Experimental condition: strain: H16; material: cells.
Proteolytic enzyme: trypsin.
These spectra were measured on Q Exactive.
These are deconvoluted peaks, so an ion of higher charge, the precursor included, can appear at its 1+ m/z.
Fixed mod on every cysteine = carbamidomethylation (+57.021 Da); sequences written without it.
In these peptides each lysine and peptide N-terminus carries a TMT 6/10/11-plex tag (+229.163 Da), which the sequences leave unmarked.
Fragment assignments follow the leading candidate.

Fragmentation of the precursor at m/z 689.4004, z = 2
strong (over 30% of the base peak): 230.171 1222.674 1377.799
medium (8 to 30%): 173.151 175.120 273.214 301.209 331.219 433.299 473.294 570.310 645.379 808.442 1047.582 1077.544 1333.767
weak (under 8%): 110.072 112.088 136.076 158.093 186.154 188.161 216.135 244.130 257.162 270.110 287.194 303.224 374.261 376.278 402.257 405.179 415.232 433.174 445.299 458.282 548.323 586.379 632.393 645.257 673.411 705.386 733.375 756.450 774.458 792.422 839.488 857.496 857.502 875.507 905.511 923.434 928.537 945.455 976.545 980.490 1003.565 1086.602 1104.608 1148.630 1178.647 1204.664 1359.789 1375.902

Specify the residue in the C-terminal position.
The residue is arginine (R).

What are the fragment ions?
175.120 y1 +R | 705.386 y7 | 792.422 y8 +S | 905.511 y9 +I | 976.545 y10 +A | 1047.582 y11 +A | 331.219 b1 +T | 402.257 b2 +A | 473.294 b3 +A | 586.379 b4 +I | 673.411 b5 +S | 774.458 b6 +T | 875.507 b7 +T | 1003.565 b9 +AG | 1104.608 b10 +T | 158.093 y1-17 | 257.162 y2-17 | 415.232 y4-17 | 756.450 b6-18 | 857.496 b7-18 | 928.537 b8-18 | 1086.602 b10-18 | 303.224 a1 | 374.261 a2 | 445.299 a3 | 1377.799 p | 112.088 imm. R-17 | 230.171 intact tag

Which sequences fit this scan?
TAAISTTAGTVR
Confidence: confident, 99%